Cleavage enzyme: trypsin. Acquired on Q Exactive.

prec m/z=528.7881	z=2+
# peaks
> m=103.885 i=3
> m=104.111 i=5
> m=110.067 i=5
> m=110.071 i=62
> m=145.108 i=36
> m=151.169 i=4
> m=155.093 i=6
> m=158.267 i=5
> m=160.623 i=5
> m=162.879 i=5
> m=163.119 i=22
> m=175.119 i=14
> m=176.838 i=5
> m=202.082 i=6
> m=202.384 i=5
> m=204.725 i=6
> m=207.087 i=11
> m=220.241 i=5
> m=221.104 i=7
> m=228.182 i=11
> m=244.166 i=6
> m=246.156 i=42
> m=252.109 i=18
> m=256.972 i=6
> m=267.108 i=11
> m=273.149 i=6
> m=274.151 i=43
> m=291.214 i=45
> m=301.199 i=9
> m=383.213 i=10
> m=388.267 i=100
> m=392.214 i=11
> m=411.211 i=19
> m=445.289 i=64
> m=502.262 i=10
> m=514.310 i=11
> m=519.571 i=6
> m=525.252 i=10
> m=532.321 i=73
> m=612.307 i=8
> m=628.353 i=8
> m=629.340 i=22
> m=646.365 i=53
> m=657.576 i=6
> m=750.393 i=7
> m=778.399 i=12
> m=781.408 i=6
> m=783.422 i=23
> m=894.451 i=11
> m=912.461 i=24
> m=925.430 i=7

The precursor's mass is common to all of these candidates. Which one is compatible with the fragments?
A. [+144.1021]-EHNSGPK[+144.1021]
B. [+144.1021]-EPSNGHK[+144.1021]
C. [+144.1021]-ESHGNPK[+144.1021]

A; [+144.1021]-EHNSGPK[+144.1021]. The matched b and y ions number 10 for A, 4 for B and 5 for C.

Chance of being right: 99%
Fragment annotation:
| m/z | ion |
|---|---|
| 110.071 | immonium H |
| 145.108 | cleaved tag |
| 202.082 | int. NS |
| 246.156 | a1 |
| 252.109 | int. HN |
| 274.151 | b1 |
| 291.214 | y1 |
| 383.213 | a2 |
| 388.267 | y2 |
| 392.214 | y6(2+) |
| 411.211 | b2 |
| 445.289 | y3 |
| 514.310 | y4-H2O |
| 525.252 | b3 |
| 532.321 | y4 |
| 628.353 | y5-H2O |
| 629.340 | y5-NH3 |
| 646.365 | y5 |
| 783.422 | y6 |